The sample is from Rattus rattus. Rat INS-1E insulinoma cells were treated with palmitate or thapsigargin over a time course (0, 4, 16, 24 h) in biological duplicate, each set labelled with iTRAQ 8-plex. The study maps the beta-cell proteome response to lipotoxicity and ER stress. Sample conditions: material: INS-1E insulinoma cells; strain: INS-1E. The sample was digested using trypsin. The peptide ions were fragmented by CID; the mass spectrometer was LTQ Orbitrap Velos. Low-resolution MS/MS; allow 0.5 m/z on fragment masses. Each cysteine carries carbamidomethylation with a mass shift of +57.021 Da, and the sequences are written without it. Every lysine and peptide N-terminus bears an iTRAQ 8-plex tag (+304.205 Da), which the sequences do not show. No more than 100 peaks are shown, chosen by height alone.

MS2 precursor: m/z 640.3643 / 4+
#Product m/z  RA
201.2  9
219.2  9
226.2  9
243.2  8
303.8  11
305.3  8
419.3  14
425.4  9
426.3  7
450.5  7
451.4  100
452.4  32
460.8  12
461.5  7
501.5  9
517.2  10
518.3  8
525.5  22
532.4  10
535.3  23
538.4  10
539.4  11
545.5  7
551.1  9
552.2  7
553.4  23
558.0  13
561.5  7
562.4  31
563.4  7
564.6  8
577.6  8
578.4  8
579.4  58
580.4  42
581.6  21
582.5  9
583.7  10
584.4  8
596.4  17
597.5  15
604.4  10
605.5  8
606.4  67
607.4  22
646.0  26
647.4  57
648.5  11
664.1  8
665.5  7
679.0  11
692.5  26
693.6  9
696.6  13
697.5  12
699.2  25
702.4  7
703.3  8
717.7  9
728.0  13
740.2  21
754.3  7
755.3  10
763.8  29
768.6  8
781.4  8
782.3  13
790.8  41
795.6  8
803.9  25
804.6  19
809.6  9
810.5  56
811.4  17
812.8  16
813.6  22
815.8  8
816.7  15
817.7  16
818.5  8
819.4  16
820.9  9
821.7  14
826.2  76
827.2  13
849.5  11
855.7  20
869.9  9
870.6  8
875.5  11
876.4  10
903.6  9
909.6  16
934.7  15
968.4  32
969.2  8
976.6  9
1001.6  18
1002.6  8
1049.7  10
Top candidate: FTAPQAELYEAVLEIQK (prob. 99%)
PTMs: only the fixed ones
Molecular formula: C104[13C]14H188N26[15N]2O34
Share of listed intensity explained: 31%
Backbone bonds with an ion: 11 of 16
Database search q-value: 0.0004
Protein: Xaa-Pro aminopeptidase 3 (Xpnpep3, B5DEQ3)
Order not shown by the fragments: F1-T2, P4-Q5, A6-E7, Y9-E10, L13-E14
What each peak is: y1 (451.4); b3-18 (606.4); y2 (579.4); y14^2 (968.4); y2-17 (562.4); b11^2 (763.8); y3 (692.5); y9^2 (699.2); b2 (553.4); b3-18 M+1 (607.4); y12^2 (855.7); y5 (934.7); b10^2 (728.0); b5 (849.5); b7 (1049.7); y3 M+1 (693.6); b6-17 (903.6); y2-18 (561.5); y2-17 M+1 (563.4)